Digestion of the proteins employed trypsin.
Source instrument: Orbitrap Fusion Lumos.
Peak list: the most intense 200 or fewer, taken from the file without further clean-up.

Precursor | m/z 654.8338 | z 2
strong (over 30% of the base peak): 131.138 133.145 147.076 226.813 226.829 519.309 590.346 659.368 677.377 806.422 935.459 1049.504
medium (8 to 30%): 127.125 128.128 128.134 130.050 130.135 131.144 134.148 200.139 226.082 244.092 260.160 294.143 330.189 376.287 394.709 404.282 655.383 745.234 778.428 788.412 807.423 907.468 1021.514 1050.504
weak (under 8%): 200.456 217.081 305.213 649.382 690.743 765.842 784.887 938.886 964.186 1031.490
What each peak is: 127.125 tag reporter; 128.128 tag reporter; 128.134 tag reporter; 130.135 tag reporter; 131.138 tag reporter; 131.144 tag reporter; 133.145 tag reporter; 134.148 tag reporter; 147.076 y1; 217.081 internal SE; 226.082 internal EN-H2O; 244.092 internal EN; 260.160 y2; 305.213 whole tag; 376.287 a1; 404.282 b1; 519.309 b2; 590.346 b3; 649.382 a4; 659.368 b4-H2O; 677.377 b4; 778.428 a5; 788.412 b5-H2O; 806.422 b5; 807.423 b5 isotope; 907.468 a6; 935.459 b6; 1021.514 a7; 1031.490 b7-H2O; 1049.504 b7; 1050.504 b7 isotope
Ranking:
1. (tmtpro)-VDASEENIQ (prob. 99%)
Formula: C48[13C]7H90N12[15N]2O22 | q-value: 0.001 | Neutral mass: 1307.653 Da